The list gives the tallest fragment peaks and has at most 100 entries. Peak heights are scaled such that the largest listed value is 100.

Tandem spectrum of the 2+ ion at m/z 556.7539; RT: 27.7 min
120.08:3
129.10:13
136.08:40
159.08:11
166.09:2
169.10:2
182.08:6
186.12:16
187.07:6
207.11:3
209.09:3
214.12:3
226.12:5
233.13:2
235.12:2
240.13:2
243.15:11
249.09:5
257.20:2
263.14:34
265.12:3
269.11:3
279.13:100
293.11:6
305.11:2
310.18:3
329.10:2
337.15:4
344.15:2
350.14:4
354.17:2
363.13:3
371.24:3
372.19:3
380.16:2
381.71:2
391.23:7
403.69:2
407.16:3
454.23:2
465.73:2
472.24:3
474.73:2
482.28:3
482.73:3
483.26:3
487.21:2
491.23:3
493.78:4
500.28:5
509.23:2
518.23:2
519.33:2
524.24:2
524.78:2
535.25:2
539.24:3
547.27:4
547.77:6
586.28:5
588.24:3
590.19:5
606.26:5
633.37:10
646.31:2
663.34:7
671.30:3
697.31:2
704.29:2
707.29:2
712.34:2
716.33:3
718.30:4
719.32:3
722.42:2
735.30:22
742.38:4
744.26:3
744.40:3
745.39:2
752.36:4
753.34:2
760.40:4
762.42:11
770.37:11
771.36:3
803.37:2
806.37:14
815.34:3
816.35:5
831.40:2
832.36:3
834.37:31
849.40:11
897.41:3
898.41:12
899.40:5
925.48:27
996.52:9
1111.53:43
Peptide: M(ox)TNKDEVPY 0.99
Formula: C47H73N11O18S; Monoisotopic mass: 1111.4856 Da; Mass error: +6.9 ppm; Intensity explained: 38%; Cleavages seen: 7 of 8; Protein match: Cytosol aminopeptidase (LAP3, P28838); Location: 486-494; Protein's organism: Homo sapiens
Peak annotations:
136.08: imm(Y)
182.08: y1
249.09: b2
279.13: y2
344.15: DEV internal
363.13: b3
472.24: KDEV internal
487.21: NKDE internal
491.23: b4
588.24: b5-H2O
606.26: b5
671.30: b6-CH4SO
735.30: b6
770.37: b7-CH4SO
806.37: a7
816.35: b7-H2O
834.37: b7
Looks chimeric with: DAYENKKPF, 2+, precursor 556.28. Ions: y1 166.09, b2 187.07, y2 263.14, b3 350.14, y3 391.23, y4 519.33, y5 633.37, y6 762.42, y7 925.48, y8 996.52

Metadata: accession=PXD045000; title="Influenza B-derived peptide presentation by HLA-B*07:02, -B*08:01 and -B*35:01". Organism of origin: Homo sapiens. The spectra come from peptides that were not subjected to protease digestion. The mass spectrometer was Q Exactive.